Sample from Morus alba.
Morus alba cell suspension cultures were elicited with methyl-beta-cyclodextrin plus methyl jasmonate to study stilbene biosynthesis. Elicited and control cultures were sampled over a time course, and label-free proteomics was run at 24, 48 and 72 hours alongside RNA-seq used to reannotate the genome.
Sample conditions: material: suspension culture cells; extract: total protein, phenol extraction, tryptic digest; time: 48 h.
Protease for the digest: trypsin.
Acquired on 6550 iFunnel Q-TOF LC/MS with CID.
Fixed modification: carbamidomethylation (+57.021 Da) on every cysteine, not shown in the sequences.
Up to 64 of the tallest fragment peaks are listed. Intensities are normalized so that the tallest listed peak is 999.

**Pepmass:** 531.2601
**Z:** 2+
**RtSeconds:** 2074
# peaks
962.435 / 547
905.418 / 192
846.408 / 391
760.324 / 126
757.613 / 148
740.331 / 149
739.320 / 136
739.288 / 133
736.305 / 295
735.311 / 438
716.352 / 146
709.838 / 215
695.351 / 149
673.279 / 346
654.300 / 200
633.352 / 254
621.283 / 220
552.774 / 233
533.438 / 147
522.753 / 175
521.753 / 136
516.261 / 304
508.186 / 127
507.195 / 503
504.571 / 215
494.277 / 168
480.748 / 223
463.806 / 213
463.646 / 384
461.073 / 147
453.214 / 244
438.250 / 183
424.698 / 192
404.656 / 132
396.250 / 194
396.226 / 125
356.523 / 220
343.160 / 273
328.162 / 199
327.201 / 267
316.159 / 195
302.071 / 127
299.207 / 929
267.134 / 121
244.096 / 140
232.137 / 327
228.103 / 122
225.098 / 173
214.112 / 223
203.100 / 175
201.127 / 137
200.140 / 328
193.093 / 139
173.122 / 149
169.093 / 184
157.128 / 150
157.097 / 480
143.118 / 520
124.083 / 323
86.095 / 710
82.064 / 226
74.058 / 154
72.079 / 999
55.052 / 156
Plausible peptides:
1. VGGIDLCDGR (confidence 98%)
Mods: only the fixed ones
Formula: C42H72N14O16S
Monoisotopic mass: 1060.4971 Da
Error: +8.0 ppm
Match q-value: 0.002
Termini: one end was not made by the enzyme
Order not shown by the fragments: D5-L6, C7-D8, G9-R10
Fragment ions: {"232.14": "y2+", "507.20": "y4+", "735.31": "y6+", "424.70": "y7++", "905.42": "y8+", "453.21": "y8++", "962.44": "y9+", "157.10": "b2+", "327.20": "b4+", "299.21": "a4+", "522.75": "precursor-NH3++", "343.16": "internal GGID", "72.08": "Imm-V", "86.10": "Imm-L/I"}